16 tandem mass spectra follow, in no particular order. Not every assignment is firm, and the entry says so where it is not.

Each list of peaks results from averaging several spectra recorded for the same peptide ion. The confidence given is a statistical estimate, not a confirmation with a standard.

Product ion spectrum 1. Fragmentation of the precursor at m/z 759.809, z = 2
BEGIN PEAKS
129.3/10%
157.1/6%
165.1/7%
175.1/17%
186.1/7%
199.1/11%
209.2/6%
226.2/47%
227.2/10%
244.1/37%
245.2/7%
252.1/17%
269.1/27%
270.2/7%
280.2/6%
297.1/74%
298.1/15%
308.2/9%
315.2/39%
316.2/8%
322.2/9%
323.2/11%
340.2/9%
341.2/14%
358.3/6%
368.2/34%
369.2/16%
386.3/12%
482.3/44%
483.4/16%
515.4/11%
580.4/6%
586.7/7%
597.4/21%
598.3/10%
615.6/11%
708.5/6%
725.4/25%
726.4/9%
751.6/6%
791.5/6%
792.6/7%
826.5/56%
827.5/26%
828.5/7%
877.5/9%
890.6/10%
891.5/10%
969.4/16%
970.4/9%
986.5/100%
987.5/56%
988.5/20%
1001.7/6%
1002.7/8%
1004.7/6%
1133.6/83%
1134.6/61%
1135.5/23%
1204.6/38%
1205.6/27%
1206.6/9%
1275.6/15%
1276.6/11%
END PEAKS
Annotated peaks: 157.1 [y1-H2O], 175.1 [y1], 226.2 [b2-H2O], 244.1 [b2], 297.1 [b3-H2O], 315.2 [b3], 322.2 [y2], 358.3 [a4], 368.2 [b4-H2O], 386.3 [b4], 482.3 [y3], 483.4 [y3 13C], 515.4 [b5-H2O], 580.4 [y4-NH3], 597.4 [y4], 598.3 [y4 13C], 708.5 [y5-NH3], 725.4 [y5], 726.4 [y5 13C], 826.5 [y6], 827.5 [y6 13C], 969.4 [y7-NH3], 970.4 [y7-NH3 13C], 986.5 [y7], 987.5 [y7 13C], 1133.6 [y8], 1134.6 [y8 13C], 1204.6 [y9], 1205.6 [y9 13C], 1275.6 [y10], 1276.6 [y10 13C]
Rank 1: ENAAFC(+57.02)TQDC(+57.02)FR
Reliability: 99%

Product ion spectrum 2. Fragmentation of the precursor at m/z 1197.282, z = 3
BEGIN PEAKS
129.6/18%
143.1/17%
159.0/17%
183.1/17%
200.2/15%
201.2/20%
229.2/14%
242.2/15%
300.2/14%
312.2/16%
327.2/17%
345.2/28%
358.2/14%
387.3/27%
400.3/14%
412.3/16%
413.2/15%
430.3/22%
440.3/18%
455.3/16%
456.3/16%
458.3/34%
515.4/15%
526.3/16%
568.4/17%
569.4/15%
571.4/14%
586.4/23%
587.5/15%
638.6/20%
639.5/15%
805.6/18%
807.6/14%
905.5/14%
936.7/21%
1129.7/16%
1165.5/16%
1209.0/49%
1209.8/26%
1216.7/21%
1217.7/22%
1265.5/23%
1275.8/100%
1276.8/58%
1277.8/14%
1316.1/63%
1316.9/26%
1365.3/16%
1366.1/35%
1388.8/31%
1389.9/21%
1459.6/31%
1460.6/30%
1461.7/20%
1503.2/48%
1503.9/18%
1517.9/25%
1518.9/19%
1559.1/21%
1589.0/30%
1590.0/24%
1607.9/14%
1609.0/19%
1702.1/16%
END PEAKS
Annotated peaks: 143.1 [b2], 242.2 [y2-H2O], 327.2 [b4-H2O], 345.2 [b4], 430.3 [a5], 440.3 [b5-H2O], 458.3 [b5], 568.4 [b6-H2O], 586.4 [b6], 638.6 [y10^2], 807.6 [y6], 1129.7 [y19^2], 1165.5 [y20^2], 1209.0 [y21^2], 1265.5 [y22^2], 1275.8 [y10], 1276.8 [y10 13C], 1316.1 [y23^2], 1365.3 [y24^2], 1388.8 [y11], 1389.9 [y11 13C], 1459.6 [y26^2], 1503.2 [y27^2], 1517.9 [y12], 1518.9 [y12 13C], 1589.0 [y13], 1590.0 [y13 13C], 1702.1 [y14]
Rank 1: AASDLQSGMVTISAQVEAELAELPLEERVEYLK
Reliability: 99%

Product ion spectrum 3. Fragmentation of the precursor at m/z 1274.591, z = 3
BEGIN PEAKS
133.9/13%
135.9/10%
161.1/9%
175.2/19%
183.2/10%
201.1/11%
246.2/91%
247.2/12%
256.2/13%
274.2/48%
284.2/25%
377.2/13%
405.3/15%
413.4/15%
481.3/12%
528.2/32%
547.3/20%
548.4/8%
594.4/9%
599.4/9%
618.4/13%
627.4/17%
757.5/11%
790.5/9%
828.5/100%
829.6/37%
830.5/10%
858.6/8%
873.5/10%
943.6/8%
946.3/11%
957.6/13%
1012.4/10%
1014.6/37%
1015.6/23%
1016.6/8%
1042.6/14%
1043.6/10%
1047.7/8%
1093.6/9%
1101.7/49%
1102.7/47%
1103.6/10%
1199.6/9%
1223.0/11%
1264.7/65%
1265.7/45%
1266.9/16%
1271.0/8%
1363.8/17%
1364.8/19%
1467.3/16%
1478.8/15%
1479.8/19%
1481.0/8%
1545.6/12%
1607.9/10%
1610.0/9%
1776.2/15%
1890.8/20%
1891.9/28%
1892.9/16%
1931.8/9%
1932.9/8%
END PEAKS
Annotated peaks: 175.2 [y1], 246.2 [a2], 256.2 [b2-H2O], 274.2 [b2], 377.2 [y3], 405.3 [b3], 547.3 [y5], 548.4 [y5 13C], 618.4 [y6], 828.5 [y8], 829.6 [y8 13C], 873.5 [b8-NH3], 946.3 [y17^2], 957.6 [y9], 1014.6 [y10], 1015.6 [y10 13C], 1101.7 [y11], 1264.7 [y12], 1265.7 [y12 13C], 1363.8 [y13], 1364.8 [y24-H2O^2], 1478.8 [y14], 1607.9 [y15], 1890.8 [y17], 1891.9 [y17 13C], 1931.8 [b16], 1932.9 [b16 13C]
Rank 1: C(+57.02)IMSNQGVWYLDHLDVPWEDVYSGEPLAGISDR
Reliability: 99%

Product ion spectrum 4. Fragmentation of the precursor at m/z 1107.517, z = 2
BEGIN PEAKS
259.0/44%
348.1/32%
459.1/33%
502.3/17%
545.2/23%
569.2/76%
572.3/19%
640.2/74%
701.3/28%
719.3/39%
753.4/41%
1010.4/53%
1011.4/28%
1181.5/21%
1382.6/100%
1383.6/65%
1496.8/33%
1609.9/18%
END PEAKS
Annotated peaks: 259.0 [b2-H2O], 348.1 [b3], 459.1 [b4-H2O], 569.2 [y4], 640.2 [y5], 701.3 [b6-H2O], 719.3 [b6], 753.4 [y6], 1010.4 [y8], 1011.4 [y8 13C], 1382.6 [y12], 1383.6 [y12 13C]
Rank 1: EFAEELLSDAVEQLAC(+57.02)FDK
Reliability: 90%

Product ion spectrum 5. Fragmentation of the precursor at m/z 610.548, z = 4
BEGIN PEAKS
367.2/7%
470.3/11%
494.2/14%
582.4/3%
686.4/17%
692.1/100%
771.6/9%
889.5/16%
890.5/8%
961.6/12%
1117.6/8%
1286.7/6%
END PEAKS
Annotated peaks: 470.3 [y4], 494.2 [y14^3], 582.4 [y17-H2O^3], 686.4 [y6], 692.1 [y13^2], 889.5 [b8], 890.5 [b8 13C], 1117.6 [y10]
Rank 1: DIHPLTPDAPPPASASWDTASHR
Reliability: 90%

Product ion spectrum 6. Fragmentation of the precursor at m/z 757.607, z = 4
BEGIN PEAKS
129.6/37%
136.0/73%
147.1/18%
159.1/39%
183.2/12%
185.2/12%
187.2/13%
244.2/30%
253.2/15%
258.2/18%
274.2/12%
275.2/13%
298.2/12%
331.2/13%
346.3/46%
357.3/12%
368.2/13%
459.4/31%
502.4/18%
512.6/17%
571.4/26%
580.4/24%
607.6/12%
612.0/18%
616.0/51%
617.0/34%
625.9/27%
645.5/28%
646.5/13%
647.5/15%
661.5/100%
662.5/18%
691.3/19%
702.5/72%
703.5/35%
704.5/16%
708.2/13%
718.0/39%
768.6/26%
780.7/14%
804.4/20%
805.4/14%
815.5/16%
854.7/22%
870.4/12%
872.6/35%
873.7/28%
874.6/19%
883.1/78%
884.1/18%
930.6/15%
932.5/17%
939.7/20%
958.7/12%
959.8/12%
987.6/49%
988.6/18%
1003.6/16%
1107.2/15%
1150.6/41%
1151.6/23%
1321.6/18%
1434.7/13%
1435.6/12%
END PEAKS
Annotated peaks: 136.0 [Y immonium], 147.1 [y1], 159.1 [W immonium], 253.2 [b2], 275.2 [y2], 346.3 [y3], 368.2 [b3], 459.4 [y4], 502.4 [b8^2], 625.9 [b10^2], 645.5 [y5], 646.5 [y5 13C], 661.5 [b11^2], 691.3 [b5], 702.5 [y6], 703.5 [y6 13C], 718.0 [b12^2], 768.6 [b13^2], 804.4 [b6], 815.5 [y7], 872.6 [y8], 883.1 [b16^2], 930.6 [b17-H2O^2], 932.5 [b7], 939.7 [b17^2], 987.6 [y9], 988.6 [y9 13C], 1003.6 [b8], 1107.2 [b20^2], 1150.6 [y10], 1151.6 [y10 13C], 1321.6 [b11], 1434.7 [b12], 1435.6 [b12 13C]
Rank 1: DHDWHIQASC(+57.02)AITGDGLYDGLGWIAQK
Reliability: 99%

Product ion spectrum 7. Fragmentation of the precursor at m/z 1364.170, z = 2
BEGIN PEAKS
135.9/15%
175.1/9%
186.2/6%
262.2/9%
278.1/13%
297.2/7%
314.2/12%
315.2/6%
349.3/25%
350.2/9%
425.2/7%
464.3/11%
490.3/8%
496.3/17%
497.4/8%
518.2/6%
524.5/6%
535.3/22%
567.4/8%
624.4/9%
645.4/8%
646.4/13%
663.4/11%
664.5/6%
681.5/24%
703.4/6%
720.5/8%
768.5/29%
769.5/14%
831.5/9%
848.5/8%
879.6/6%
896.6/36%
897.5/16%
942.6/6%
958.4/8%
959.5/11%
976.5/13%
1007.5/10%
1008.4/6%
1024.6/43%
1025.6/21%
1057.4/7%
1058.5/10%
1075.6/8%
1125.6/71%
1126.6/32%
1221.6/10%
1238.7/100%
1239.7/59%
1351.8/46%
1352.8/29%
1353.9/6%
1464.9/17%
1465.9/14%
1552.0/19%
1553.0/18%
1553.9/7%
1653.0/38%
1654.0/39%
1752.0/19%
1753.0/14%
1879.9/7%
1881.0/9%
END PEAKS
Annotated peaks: 175.1 [y1], 262.2 [y2], 349.3 [y3], 350.2 [b3], 464.3 [b4], 496.3 [y4], 518.2 [b5-NH3], 535.3 [b5], 567.4 [y5], 624.4 [y6], 645.4 [b6-H2O], 646.4 [b6-NH3], 663.4 [b6 or y7-H2O], 681.5 [y7], 703.4 [b7-NH3], 720.5 [b7], 768.5 [y8], 769.5 [y8 13C], 831.5 [b8-NH3], 848.5 [b8], 896.6 [y9], 897.5 [y9 13C], 958.4 [b9-H2O], 959.5 [b9-NH3], 976.5 [b9], 1007.5 [y10-NH3], 1008.4 [y10-NH3 13C], 1024.6 [y10], 1025.6 [y10 13C], 1057.4 [b10-H2O], 1058.5 [b10-NH3], 1075.6 [b10], 1125.6 [y11], 1126.6 [y11 13C], 1221.6 [y12-NH3], 1238.7 [y12], 1239.7 [y12 13C], 1351.8 [y13], 1352.8 [y13 13C], 1464.9 [y14], 1465.9 [y14 13C], 1552.0 [y15], 1553.0 [y15 13C], 1653.0 [y16], 1654.0 [y16 13C], 1752.0 [y17], 1753.0 [y17 13C], 1879.9 [y18], 1881.0 [y18 13C]
Rank 1: ADYNAQGQQVTSLILTQQSGGAFSSR
Reliability: 99%

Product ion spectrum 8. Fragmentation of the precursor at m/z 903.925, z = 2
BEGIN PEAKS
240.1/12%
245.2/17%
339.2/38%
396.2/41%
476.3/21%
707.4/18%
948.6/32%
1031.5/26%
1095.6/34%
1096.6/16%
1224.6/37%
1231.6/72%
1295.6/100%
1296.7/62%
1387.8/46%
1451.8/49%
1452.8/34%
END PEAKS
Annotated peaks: 339.2 [b4-NH3], 396.2 [b5-NH3], 476.3 [y4], 948.6 [y8], 1095.6 [y9], 1096.6 [y9 13C], 1224.6 [y10], 1295.6 [y11], 1296.7 [y11 13C], 1451.8 [y13], 1452.8 [y13 13C]
Rank 1: AGVQGVAEM(+15.99)ELTEEEAK
Reliability: 90%

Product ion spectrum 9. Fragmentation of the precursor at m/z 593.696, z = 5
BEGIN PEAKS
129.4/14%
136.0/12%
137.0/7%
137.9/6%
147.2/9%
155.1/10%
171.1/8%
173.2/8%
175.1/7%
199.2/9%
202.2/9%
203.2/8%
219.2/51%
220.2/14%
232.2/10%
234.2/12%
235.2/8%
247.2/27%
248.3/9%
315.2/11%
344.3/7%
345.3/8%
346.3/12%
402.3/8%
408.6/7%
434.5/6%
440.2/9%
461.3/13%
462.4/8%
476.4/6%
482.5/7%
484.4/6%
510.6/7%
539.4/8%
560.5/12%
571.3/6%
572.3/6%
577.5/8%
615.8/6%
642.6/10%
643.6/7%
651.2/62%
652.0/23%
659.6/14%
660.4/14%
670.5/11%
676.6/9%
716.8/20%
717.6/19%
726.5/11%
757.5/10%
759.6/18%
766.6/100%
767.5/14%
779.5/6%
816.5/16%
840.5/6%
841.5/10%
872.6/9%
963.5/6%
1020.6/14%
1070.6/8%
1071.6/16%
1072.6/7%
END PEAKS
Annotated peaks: 136.0 [Y immonium], 173.2 [y3^2], 175.1 [y1], 315.2 [b4-H2O], 345.3 [y3], 402.3 [y4], 482.5 [y9^2], 539.4 [y5], 560.5 [y11^2], 642.6 [b14^2], 659.6 [y13^2], 759.6 [y7], 766.6 [b9], 767.5 [b9 13C], 816.5 [y8], 841.5 [y17^2], 963.5 [y9], 1020.6 [y10]
Rank 1: ASSSGM(+15.99)AASLVPHAHGAVPTVGFGGYHGAVR
Reliability: 99%

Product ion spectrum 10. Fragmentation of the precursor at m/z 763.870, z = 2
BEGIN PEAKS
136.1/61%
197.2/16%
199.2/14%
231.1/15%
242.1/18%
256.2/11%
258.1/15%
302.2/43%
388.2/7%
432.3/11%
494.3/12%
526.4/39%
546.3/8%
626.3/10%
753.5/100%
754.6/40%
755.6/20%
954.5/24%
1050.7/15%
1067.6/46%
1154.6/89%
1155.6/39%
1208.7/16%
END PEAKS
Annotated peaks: 136.1 [Y immonium], 258.1 [y2-H2O], 302.2 [b3], 432.3 [a5], 526.4 [y4], 546.3 [a6], 753.5 [y6], 754.6 [y6 13C], 1050.7 [y9-NH3], 1067.6 [y9], 1154.6 [y10], 1155.6 [y10 13C], 1208.7 [y11-NH3]
Rank 1: ATEASNSILNSYEK
Reliability: 90%

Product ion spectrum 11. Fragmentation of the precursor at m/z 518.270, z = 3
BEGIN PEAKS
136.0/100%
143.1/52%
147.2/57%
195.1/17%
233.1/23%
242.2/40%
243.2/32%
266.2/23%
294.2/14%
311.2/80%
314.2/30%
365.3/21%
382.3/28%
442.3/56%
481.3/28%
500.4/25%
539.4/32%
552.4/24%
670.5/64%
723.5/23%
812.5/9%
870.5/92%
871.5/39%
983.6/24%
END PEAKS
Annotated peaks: 147.2 [y1], 266.2 [y2-H2O], 311.2 [b3-H2O], 442.3 [y4], 481.3 [b5-H2O], 539.4 [y5-H2O], 552.4 [b6-H2O], 670.5 [y6], 723.5 [y7-H2O], 812.5 [b8], 870.5 [y8], 871.5 [y8 13C], 983.6 [y9]
Rank 1: EQAVAAIEALN(+0.98)GTHK
Reliability: 99%

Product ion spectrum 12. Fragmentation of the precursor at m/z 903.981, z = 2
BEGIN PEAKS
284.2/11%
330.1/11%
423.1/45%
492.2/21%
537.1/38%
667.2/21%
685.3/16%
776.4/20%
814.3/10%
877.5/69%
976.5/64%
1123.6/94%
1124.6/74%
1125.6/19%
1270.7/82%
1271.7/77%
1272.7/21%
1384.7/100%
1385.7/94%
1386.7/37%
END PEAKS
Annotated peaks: 423.1 [b4], 537.1 [b5], 667.2 [b6-NH3], 776.4 [y6], 814.3 [b7-NH3], 877.5 [y7], 976.5 [y8], 1123.6 [y9], 1124.6 [y9 13C], 1270.7 [y10], 1271.7 [y10 13C], 1384.7 [y11], 1385.7 [y11 13C]
Rank 1: EGVHNFFVTFIEVLR
Reliability: 90%

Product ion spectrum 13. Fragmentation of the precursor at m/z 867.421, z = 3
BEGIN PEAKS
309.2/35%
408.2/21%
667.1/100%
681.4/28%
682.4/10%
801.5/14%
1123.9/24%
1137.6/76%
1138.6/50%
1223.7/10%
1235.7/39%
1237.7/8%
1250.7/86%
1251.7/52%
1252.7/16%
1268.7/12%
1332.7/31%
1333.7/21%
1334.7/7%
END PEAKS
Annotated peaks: 408.2 [b5-H2O], 667.1 [y14^2], 681.4 [y7], 682.4 [y7 13C], 1123.9 [y22^2], 1137.6 [b11-H2O], 1138.6 [y12], 1235.7 [y13], 1250.7 [b12-H2O], 1251.7 [b12-H2O 13C], 1268.7 [b12], 1332.7 [y14], 1333.7 [y14 13C]
Rank 1: EPGAAEESIRDLPPSAIGEGSGFDAK
Reliability: 60%

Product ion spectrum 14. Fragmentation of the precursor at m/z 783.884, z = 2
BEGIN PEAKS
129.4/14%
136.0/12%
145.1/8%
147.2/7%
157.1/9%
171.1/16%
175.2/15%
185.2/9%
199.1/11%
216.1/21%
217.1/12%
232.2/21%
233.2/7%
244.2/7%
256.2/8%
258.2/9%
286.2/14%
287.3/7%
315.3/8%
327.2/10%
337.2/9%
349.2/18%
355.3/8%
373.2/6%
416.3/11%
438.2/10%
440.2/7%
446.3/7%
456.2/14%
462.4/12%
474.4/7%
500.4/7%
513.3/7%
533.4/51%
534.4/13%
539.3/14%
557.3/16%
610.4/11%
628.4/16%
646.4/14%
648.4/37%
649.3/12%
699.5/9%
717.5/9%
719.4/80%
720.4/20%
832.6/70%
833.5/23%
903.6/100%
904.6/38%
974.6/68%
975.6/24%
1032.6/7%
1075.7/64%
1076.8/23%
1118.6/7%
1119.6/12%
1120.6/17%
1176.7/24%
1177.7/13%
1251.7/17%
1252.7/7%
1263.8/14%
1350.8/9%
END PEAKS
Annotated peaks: 157.1 [y1-H2O], 175.2 [y1], 199.1 [b2-H2O], 217.1 [b2], 244.2 [y2-H2O], 286.2 [b3-H2O], 349.2 [y3], 373.2 [b4-H2O], 462.4 [y4], 474.4 [b5-H2O], 533.4 [y5], 534.4 [y5 13C], 646.4 [b7-H2O], 648.4 [y6], 649.3 [y6 13C], 717.5 [b8-H2O], 719.4 [y7], 720.4 [y7 13C], 832.6 [y8], 833.5 [y8 13C], 903.6 [y9], 904.6 [y9 13C], 974.6 [y10], 975.6 [y10 13C], 1075.7 [y11], 1076.8 [y11 13C], 1176.7 [y12], 1177.7 [y12 13C], 1263.8 [y13], 1350.8 [y14]
Rank 1: ESSSTTAALADALSSR
Reliability: 99%

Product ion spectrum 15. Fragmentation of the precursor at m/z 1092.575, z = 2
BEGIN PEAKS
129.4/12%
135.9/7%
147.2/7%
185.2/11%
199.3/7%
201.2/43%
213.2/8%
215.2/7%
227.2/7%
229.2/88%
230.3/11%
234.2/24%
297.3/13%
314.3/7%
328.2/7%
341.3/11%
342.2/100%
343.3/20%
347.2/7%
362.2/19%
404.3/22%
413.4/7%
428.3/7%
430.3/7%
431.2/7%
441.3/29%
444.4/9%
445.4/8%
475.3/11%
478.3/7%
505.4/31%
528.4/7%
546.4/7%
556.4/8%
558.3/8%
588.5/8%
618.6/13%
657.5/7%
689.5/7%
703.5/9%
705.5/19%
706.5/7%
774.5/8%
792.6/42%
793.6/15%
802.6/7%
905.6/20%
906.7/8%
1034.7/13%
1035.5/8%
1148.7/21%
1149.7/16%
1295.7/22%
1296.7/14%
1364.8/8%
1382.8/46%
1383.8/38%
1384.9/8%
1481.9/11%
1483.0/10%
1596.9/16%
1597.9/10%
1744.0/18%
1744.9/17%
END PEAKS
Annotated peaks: 147.2 [y1], 201.2 [a2], 229.2 [b2], 234.2 [y2], 314.3 [a3], 342.2 [b3], 347.2 [y3], 404.3 [y4], 413.4 [a4], 441.3 [b4], 505.4 [y5], 588.5 [b5], 618.6 [y6], 703.5 [b6], 705.5 [y7], 706.5 [y7 13C], 792.6 [y8], 793.6 [y8 13C], 802.6 [b7], 905.6 [y9], 906.7 [y9 13C], 1034.7 [y10], 1035.5 [y10 13C], 1148.7 [y11], 1149.7 [y11 13C], 1295.7 [y12], 1296.7 [y12 13C], 1364.8 [y13-H2O or a12], 1382.8 [y13], 1383.8 [y13 13C], 1481.9 [y14], 1483.0 [y14 13C], 1596.9 [y15], 1597.9 [y15 13C], 1744.0 [y16], 1744.9 [y16 13C]
Rank 1: DLLVFDVSFNEISSLTGLSK
Reliability: 99%

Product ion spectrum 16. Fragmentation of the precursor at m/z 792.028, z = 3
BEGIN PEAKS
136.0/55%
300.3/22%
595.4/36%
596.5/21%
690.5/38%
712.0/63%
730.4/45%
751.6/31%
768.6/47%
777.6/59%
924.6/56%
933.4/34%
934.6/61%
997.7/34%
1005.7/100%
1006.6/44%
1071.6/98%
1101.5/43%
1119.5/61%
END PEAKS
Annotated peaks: 136.0 [Y immonium], 300.3 [y3-NH3], 690.5 [y6], 712.0 [b13-H2O^2], 730.4 [y19^3], 768.6 [b14-H2O^2], 777.6 [b14^2], 934.6 [y8], 997.7 [y17^2], 1005.7 [y9], 1006.6 [y9 13C], 1119.5 [b10]
Rank 1: EGHGYSEDEDHLALMMELLGK
Reliability: 90%

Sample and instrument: The sample was prepared from Zea mays. Fragment ions were generated by HCD. Fragment m/z values are accurate only to about 0.5.